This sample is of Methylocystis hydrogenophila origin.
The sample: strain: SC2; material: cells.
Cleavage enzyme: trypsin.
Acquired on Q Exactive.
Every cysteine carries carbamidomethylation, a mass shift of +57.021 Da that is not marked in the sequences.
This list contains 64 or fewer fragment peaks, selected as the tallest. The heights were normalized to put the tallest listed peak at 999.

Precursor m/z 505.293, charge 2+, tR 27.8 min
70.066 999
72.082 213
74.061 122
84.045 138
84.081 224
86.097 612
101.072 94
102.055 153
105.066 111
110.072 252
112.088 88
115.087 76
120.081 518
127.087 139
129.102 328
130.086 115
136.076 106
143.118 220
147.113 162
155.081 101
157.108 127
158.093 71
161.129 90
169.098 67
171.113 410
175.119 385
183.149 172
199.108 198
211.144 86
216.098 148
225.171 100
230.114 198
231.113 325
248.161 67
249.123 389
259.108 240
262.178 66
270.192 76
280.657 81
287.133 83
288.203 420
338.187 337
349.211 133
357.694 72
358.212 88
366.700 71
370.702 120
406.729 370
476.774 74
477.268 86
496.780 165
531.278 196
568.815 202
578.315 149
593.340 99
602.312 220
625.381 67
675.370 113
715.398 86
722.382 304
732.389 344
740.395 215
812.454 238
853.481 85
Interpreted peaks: y1 = 175.119; y2 = 288.203; y6 = 740.395; y6(2+) = 370.702; y7 = 853.481; b2 = 270.192; b5 = 593.340; b6 = 722.382; y1-H2O = 157.108; y1-NH3 = 158.093; precursor-NH3(2+) = 496.780; Imm-P = 70.066; Imm-E-H2O = 84.045; Imm-L/I = 86.097; Imm-E = 102.055; Imm-R-NH3 = 112.088
Call: RIPPEELR
Match confidence: fairly confident, 95%
Mods: none | Formula: C44H76N14O13 | Cleavages seen: 5 of 7 | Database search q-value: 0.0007 | Observed mass: 1008.571 Da | Stretches of unproven order: P3-E5